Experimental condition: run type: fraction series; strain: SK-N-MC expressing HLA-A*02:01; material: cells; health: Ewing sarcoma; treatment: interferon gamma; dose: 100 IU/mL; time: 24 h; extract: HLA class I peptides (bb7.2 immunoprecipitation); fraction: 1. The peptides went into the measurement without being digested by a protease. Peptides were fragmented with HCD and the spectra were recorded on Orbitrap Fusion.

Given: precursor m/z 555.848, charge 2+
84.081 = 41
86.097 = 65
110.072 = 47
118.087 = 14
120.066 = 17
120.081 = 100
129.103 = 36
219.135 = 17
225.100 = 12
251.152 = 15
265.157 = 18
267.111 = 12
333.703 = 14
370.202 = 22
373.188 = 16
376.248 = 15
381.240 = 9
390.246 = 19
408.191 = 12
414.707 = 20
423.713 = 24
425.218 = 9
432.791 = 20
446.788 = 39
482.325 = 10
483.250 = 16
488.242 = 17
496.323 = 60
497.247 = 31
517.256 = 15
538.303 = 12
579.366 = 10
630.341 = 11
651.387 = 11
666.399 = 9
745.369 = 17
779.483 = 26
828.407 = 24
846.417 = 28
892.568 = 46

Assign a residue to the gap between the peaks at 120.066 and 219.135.
The peaks are 99.069 apart, matching valine (V) with residue mass 99.068.

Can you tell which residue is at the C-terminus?
Threonine (T).

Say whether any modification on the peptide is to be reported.
The answer is no.

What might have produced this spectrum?
- KLLSHSLLVT: 99%

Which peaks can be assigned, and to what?
120.07	y1
219.14	y2
579.37	b5
666.40	b6
333.70	b6²⁺
779.48	b7
390.25	b7²⁺
892.57	b8
446.79	b8²⁺
496.32	b9²⁺
651.39	y6-H2O
381.24	b7-H2O²⁺
225.10	SH internal
425.22	LSHS internal
84.08	Imm-K-NH3
86.10	Imm-L/I
110.07	Imm-H
Another precursor seems to contribute: HLHEIDTFV (2+), giving y1 118.09, b2 251.15, y2 265.16, b4 517.26, b5 630.34, b6 745.37, b7 846.42